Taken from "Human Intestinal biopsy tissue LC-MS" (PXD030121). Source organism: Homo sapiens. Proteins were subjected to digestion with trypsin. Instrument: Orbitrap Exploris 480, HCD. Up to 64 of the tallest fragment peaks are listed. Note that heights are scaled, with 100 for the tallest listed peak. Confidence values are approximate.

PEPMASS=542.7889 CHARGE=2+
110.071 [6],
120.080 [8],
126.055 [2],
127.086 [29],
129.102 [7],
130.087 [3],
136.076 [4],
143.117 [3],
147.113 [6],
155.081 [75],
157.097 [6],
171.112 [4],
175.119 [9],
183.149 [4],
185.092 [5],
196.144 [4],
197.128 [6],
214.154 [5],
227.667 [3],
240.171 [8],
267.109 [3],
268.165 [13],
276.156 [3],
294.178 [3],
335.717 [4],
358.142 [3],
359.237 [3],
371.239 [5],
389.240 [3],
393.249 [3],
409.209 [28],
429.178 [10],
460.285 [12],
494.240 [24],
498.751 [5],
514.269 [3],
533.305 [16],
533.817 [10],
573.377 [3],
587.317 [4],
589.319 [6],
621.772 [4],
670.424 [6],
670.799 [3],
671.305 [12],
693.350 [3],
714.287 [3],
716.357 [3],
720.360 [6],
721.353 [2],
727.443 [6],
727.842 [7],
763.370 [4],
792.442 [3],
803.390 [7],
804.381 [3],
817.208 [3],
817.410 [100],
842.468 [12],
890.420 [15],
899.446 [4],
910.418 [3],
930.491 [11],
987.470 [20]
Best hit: GPLPMEAIEK, high
Chemical formula: C48H81N11O15S; Explained intensity: 54%; Backbone bonds with an ion: 8 of 9; Protein: Coiled-coil and C2 domain-containing protein 1A (CC2D1A, Q6P1N0); Residues whose order the peaks leave open: E6-A7
Fragment matches:
110.071 [6] = unknown,
120.080 [8] = unknown,
126.055 [2] = unknown,
127.086 [29] = a2,
129.102 [7] = y1-H2O,
130.087 [3] = y1-NH3,
136.076 [4] = unknown,
143.117 [3] = unknown,
147.113 [6] = y1,
155.081 [75] = b2,
157.097 [6] = unknown,
171.112 [4] = unknown,
175.119 [9] = unknown,
183.149 [4] = unknown,
185.092 [5] = unknown,
196.144 [4] = unknown,
197.128 [6] = unknown,
214.154 [5] = unknown,
227.667 [3] = unknown,
240.171 [8] = a3,
267.109 [3] = unknown,
268.165 [13] = b3,
276.156 [3] = y2,
294.178 [3] = unknown,
335.717 [4] = unknown,
358.142 [3] = PME internal,
359.237 [3] = unknown,
371.239 [5] = unknown,
389.240 [3] = y3,
393.249 [3] = unknown,
409.209 [28] = y7(2+),
429.178 [10] = PMEA internal,
460.285 [12] = unknown,
494.240 [24] = unknown,
498.751 [5] = unknown,
514.269 [3] = y9(2+),
533.305 [16] = unknown,
533.817 [10] = unknown,
573.377 [3] = unknown,
587.317 [4] = unknown,
589.319 [6] = y5,
621.772 [4] = unknown,
670.424 [6] = unknown,
670.799 [3] = unknown,
671.305 [12] = PMEAIE internal,
693.350 [3] = unknown,
714.287 [3] = unknown,
716.357 [3] = unknown,
720.360 [6] = y6,
721.353 [2] = unknown,
727.443 [6] = unknown,
727.842 [7] = unknown,
763.370 [4] = unknown,
792.442 [3] = unknown,
803.390 [7] = unknown,
804.381 [3] = unknown,
817.208 [3] = unknown,
817.410 [100] = y7,
842.468 [12] = unknown,
890.420 [15] = unknown,
899.446 [4] = unknown,
910.418 [3] = unknown,
930.491 [11] = y8,
987.470 [20] = unknown